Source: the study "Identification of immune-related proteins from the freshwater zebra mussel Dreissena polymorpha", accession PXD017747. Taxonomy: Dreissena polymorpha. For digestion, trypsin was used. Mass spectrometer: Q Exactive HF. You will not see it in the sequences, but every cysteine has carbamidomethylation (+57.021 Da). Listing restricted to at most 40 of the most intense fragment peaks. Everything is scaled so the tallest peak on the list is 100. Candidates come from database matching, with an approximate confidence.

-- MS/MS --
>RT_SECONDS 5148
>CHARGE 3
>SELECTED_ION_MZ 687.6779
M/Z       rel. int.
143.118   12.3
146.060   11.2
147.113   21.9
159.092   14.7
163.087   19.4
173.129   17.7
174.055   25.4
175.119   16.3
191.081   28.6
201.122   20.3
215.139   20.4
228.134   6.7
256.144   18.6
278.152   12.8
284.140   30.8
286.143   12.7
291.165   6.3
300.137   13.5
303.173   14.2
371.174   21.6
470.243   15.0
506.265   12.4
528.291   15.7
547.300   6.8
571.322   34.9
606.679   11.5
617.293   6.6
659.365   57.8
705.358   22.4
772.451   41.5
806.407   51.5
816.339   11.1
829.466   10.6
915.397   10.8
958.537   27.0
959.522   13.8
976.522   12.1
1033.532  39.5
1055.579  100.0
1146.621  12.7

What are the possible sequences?
#1 GDLCPMAAVIGGITAQEVMK 99%

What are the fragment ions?
147.113: y_1, 278.152: y_2, 506.265: y_4, 705.358: y_6, 806.407: y_7, 976.522: y_9, 1033.532: y_10, 1146.621: y_11, 286.143: b_3, 816.339: b_8, 915.397: b_9, 617.293: y_5-NH3, 228.134: IGG internal, 300.137: PMA internal, 371.174: LCP internal, 470.243: PMAAV internal

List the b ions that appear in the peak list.
b3, b8 and b9.